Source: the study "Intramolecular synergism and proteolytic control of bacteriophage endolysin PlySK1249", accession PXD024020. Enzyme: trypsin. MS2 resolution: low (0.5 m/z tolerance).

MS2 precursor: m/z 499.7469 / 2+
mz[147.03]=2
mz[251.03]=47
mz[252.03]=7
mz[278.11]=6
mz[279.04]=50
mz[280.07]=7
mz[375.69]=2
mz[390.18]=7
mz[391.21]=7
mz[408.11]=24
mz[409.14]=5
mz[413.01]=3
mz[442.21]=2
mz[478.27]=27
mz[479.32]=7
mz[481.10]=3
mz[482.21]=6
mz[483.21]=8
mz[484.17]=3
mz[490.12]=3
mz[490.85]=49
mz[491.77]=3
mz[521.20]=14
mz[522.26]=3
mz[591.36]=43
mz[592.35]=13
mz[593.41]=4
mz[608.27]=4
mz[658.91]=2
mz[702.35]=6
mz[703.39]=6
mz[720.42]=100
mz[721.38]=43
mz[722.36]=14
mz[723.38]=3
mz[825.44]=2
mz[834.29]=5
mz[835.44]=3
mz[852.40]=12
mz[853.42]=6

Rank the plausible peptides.
DYELSLMK (99%)

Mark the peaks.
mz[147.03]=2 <y1+>
mz[251.03]=47 <a2+>
mz[252.03]=7 <?>
mz[278.11]=6 <y2+>
mz[279.04]=50 <b2+>
mz[280.07]=7 <?>
mz[375.69]=2 <?>
mz[390.18]=7 <b3-H2O+>
mz[391.21]=7 <y3+>
mz[408.11]=24 <b3+>
mz[409.14]=5 <b3+ M+1>
mz[413.01]=3 <?>
mz[442.21]=2 <y7++>
mz[478.27]=27 <y4+>
mz[479.32]=7 <y4+ M+1>
mz[481.10]=3 <?>
mz[482.21]=6 <?>
mz[483.21]=8 <?>
mz[484.17]=3 <?>
mz[490.12]=3 <?>
mz[490.85]=49 <p-H2O++>
mz[491.77]=3 <?>
mz[521.20]=14 <b4+>
mz[522.26]=3 <b4+ M+1>
mz[591.36]=43 <y5+>
mz[592.35]=13 <y5+ M+1>
mz[593.41]=4 <?>
mz[608.27]=4 <b5+>
mz[658.91]=2 <?>
mz[702.35]=6 <y6-H2O+>
mz[703.39]=6 <?>
mz[720.42]=100 <y6+>
mz[721.38]=43 <?>
mz[722.36]=14 <?>
mz[723.38]=3 <?>
mz[825.44]=2 <?>
mz[834.29]=5 <b7-H2O+>
mz[835.44]=3 <b7-H2O+ M+1>
mz[852.40]=12 <b7+>
mz[853.42]=6 <b7+ M+1>

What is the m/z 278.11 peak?
mz=278.11; ion=y2+; description=the last 2 residues (MK), charge 1+

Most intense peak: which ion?
m/z 720.42: y6+, the last 6 residues (ELSLMK), charge 1+.